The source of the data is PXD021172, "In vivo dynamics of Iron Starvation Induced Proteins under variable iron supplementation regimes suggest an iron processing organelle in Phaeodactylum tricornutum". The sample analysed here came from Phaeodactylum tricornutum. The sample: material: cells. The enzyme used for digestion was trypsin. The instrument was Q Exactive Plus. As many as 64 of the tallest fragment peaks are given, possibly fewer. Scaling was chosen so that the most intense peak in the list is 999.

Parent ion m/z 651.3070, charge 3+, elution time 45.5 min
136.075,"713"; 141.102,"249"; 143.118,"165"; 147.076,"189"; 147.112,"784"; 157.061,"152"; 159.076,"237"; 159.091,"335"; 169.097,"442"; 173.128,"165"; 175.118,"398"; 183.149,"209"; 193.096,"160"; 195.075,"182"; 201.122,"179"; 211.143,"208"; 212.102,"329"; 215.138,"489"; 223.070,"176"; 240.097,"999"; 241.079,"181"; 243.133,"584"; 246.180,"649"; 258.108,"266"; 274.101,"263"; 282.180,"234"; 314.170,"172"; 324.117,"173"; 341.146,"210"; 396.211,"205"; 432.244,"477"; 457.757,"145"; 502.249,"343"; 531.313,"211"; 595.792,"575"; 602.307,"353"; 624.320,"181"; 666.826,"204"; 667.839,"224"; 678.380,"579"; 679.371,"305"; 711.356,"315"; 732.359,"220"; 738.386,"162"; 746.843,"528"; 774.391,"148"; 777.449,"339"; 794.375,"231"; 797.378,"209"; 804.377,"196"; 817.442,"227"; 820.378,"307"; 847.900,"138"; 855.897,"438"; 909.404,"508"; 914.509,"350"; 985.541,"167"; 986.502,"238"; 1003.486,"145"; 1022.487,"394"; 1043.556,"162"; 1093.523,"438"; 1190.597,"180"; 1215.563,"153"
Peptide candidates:
#1 EQTGDSSGFEHVFVGEVK - 99%
PTMs: none | Elemental formula: C85H126N22O31 | Monoisotopic mass: 1950.8959 Da | Bond coverage: 13 of 17 | Organism: Phaeodactylum tricornutum | Order not shown by the fragments: E1-Q2, G4-D5, G8-F9, G15-E16
Peak labels: 240.097 b2-H2O | 147.112 y1 | 246.180 y2 | 678.380 y6 | 432.244 y4 | 914.509 y8 | 777.449 y7 | 711.356 y13²⁺ | 258.108 b2 | 274.101 int TGD | 667.839 y12²⁺ | 531.313 y5 | 341.146 b3-H2O | 797.378 y15²⁺ | 241.079 b2-NH3 | 624.320 y11²⁺ | 1043.556 y9 | 457.757 y8²⁺ | 847.900 y16²⁺